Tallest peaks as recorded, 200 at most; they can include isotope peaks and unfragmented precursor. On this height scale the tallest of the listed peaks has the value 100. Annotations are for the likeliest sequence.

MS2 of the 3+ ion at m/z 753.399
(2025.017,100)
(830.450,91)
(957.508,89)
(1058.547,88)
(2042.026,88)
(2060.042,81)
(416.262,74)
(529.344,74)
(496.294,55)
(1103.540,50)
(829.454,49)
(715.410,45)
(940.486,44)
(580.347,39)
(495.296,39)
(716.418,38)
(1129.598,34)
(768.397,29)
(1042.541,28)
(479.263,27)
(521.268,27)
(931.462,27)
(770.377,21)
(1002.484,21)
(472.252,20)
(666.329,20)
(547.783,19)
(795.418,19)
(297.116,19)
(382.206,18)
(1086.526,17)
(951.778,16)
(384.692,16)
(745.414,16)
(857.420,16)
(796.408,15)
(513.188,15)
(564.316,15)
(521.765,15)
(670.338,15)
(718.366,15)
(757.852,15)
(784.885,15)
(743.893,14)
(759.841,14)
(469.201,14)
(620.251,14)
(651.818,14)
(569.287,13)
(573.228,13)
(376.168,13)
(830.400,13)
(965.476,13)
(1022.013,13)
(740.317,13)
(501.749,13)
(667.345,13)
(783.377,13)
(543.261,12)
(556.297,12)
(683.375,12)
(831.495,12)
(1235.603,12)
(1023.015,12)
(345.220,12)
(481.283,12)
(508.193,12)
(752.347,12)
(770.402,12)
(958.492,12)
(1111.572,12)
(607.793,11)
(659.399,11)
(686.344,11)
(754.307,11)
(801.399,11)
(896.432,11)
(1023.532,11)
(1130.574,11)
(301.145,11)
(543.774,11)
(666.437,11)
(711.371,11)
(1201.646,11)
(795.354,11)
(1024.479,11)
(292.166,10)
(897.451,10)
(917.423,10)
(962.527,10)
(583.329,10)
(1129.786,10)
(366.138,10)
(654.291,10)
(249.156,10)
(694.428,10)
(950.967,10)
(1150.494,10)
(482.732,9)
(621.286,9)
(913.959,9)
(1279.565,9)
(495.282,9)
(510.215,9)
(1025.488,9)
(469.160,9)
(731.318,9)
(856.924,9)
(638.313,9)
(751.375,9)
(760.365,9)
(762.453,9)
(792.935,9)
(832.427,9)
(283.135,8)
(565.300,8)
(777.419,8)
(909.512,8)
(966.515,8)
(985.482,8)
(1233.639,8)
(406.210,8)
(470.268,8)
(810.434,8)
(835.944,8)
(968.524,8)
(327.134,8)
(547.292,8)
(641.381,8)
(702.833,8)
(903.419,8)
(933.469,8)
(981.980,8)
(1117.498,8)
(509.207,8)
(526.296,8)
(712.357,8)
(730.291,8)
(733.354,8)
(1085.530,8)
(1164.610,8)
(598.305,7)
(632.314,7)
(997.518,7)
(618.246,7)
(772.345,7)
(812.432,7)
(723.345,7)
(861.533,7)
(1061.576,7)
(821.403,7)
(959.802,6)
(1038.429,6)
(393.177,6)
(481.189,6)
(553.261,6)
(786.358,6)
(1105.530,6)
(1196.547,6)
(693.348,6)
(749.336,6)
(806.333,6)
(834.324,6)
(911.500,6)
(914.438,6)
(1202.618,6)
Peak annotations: 345.220 is y3 +LGR | 416.262 is y4 +A | 529.344 is y5 +L | 715.410 is y7 +GE | 829.454 is y8 +N | 957.508 is y9 +Q | 479.263 is y9²⁺ | 1058.547 is y10 +T | 565.300 is y11²⁺ +A | 783.377 is y15²⁺ | 981.980 is y19²⁺ | 2060.042 is y20 +P | 481.283 is b5 | 580.347 is b6 +V | 909.512 is b9 +LSE | 966.515 is b10 +G | 1129.598 is b11 +Y | 812.432 is y8-NH3 | 940.486 is y9-NH3 | 521.268 is y10-NH3²⁺ | 556.297 is y11-H2O²⁺ | 638.313 is y12-NH3²⁺ | 666.329 is y13-H2O²⁺ | 2042.026 is y20-H2O | 1022.013 is y20-NH3²⁺ | 762.453 is b8-H2O | 1111.572 is b11-H2O | 382.206 is int. VPGQ | 393.177 is int. GYAT | 495.296 is int. PGQVL | 521.765 is y10-NH3²⁺ isotope | 716.418 is y7 isotope
Ranking:
* VVPGQVLSEGYATQNGELALGR	99%
Chemical formula: C98H160N28O33
Share of listed intensity explained: 38%
Cleavages seen: 15 of 21
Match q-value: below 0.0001
From protein: DNA-directed RNA polymerase subunit beta (rpoB, A5FIJ3)
Protein positions: 742-763
Protein's organism: Flavobacterium johnsoniae
Observed mass: 2257.175 Da

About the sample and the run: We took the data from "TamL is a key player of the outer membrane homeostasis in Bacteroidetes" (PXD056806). Biological source: Flavobacterium johnsoniae. Enzyme: trypsin. Instrument: timsTOF Pro.